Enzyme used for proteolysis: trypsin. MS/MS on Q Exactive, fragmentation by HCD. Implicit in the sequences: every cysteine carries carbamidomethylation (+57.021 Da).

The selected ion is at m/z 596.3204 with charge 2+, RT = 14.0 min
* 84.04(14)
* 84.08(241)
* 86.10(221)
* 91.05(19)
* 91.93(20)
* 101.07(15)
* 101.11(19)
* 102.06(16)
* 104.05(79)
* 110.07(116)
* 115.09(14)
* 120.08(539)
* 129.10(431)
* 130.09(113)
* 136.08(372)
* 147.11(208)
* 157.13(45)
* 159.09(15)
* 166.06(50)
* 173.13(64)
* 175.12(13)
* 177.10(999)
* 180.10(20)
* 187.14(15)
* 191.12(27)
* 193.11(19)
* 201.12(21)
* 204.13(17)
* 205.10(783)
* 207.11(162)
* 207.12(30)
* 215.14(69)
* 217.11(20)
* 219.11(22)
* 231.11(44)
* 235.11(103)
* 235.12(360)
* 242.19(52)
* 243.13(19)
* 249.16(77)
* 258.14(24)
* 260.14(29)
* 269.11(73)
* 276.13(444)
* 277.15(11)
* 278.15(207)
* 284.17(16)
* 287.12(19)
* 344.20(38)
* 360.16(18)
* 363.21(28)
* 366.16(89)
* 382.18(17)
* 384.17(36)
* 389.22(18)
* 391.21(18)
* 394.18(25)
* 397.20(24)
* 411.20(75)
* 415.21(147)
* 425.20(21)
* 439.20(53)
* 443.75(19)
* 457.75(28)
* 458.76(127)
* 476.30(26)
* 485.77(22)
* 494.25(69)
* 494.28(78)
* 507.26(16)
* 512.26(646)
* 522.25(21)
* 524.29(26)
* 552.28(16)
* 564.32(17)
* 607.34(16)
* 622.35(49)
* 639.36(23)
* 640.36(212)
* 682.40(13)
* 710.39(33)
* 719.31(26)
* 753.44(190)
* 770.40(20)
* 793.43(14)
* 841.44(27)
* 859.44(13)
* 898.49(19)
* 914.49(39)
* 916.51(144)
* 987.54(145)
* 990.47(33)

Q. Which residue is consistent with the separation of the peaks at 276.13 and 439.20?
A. The spacing of 163.07 matches tyrosine (Y), whose residue mass is 163.06.

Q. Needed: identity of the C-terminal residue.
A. The residue is lysine (K).

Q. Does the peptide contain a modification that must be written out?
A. No modifications to list.

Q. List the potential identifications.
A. GFAYLKPHMK [very strong]

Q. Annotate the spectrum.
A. a2 at 177.10; b2 at 205.10; y4 at 512.26; Imm-F at 120.08; b3 at 276.13; y1-H2O at 129.10; Imm-Y at 136.08; int PH at 235.12; Imm-K-NH3 at 84.08; Imm-L/I at 86.10; y5 at 640.36; y1 at 147.11; y2 at 278.15; y6 at 753.44; int AY-CO at 207.11; y3 at 415.21; y8 at 987.54; y7 at 916.51; y7 2+ at 458.76; Imm-H at 110.07; y1-NH3 at 130.09; int AY at 235.11; int PHM at 366.16; Imm-M at 104.05; y8 2+ at 494.28; int YL-CO at 249.16; a4 at 411.20; int HM at 269.11; y4-H2O at 494.25; b4 at 439.20; int LK at 242.19; b8 at 914.49; int PH-CO at 207.12; y2-H2O at 260.14; int KPH at 363.21; b8 2+ at 457.75; int FA-CO at 191.12; int LKPH at 476.30; a5 at 524.29; y3-H2O at 397.20; int FA at 219.11; Imm-K at 101.11; b7 2+ at 389.22; int FAY at 382.18; b5 at 552.28; int YL at 277.15

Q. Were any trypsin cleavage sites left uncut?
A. No site was missed.

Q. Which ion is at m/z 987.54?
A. m/z 987.54 is identified as y8, representing the last 8 residues (AYLKPHMK), charge 1+.

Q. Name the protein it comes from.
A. NADPH-dependent butanol dehydrogenase (COPRO5265_1050, B5Y9C1, Coprothermobacter proteolyticus), residues 214 to 223.